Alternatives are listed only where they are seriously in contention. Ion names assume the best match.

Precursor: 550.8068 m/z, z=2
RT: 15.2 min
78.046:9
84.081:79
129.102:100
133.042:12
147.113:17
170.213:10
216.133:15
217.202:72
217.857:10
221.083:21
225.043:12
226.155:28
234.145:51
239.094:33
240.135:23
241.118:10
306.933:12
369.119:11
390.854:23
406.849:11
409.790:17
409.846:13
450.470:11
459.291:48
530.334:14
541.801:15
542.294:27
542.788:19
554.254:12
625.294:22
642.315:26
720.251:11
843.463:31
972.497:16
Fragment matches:
- y1 +K, 147.113
- y2 +S, 234.145
- y4 +PK, 459.291
- y5 +A, 530.334
- y8 +ANQ, 843.463
- y9 +E, 972.497
- b6, 642.315
- y1-H2O, 129.102
- y2-H2O, 216.133
- b2-H2O, 240.135
- b2-NH3, 241.118
- b5-NH3, 554.254
- b6-NH3, 625.294
- p-H2O^2+, 541.801
- p-NH3^2+, 542.294
- imm K-NH3, 84.081
Candidates:
#1 KEANQAPKSK, 99%
PTMs: none; Elemental formula: C46H81N15O16; Precursor mass error: +0.4 ppm; Explained intensity: 60%; Cleavages seen: 6 of 9; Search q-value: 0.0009; Precursor neutral mass: 1099.599 Da

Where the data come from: The sample is from Mus musculus. Conditions of this sample: strain: NRAS-mutated mouse melanoma cells; material: cultured melanoma cells; medium: HAM F-12 with 10% fetal bovine serum; extract: anti-ARAF immunoprecipitation, on-bead tryptic digest. The proteins underwent trypsin digestion. Mass spectrometer Q Exactive HF-X, fragmentation HCD.